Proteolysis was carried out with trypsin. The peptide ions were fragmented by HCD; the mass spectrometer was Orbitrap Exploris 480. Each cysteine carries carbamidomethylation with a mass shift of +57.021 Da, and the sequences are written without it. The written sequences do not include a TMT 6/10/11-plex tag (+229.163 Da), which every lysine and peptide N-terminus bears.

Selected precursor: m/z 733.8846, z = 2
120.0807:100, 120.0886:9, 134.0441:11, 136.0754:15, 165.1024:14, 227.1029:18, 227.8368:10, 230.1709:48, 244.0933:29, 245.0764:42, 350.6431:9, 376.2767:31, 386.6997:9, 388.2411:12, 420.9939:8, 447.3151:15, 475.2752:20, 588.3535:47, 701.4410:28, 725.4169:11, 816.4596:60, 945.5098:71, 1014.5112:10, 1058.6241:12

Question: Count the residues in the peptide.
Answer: The peptide has 11 residues.

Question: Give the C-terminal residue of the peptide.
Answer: Aspartate, symbol D.

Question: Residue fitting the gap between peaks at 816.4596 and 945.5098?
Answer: The interval measures 129.0502 and matches glutamate (E), residue mass 129.0426.

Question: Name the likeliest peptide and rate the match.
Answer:
- ASSIIDELFQD - 99%

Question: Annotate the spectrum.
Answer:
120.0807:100 [Imm-F], 120.0886:9 [?], 134.0441:11 [y1], 136.0754:15 [?], 165.1024:14 [?], 227.1029:18 [?], 227.8368:10 [?], 230.1709:48 [tag ion], 244.0933:29 [y2-H2O], 245.0764:42 [y2-NH3], 350.6431:9 [?], 376.2767:31 [?], 386.6997:9 [?], 388.2411:12 [b2], 420.9939:8 [?], 447.3151:15 [?], 475.2752:20 [b3], 588.3535:47 [b4], 701.4410:28 [b5], 725.4169:11 [?], 816.4596:60 [b6], 945.5098:71 [b7], 1014.5112:10 [?], 1058.6241:12 [?]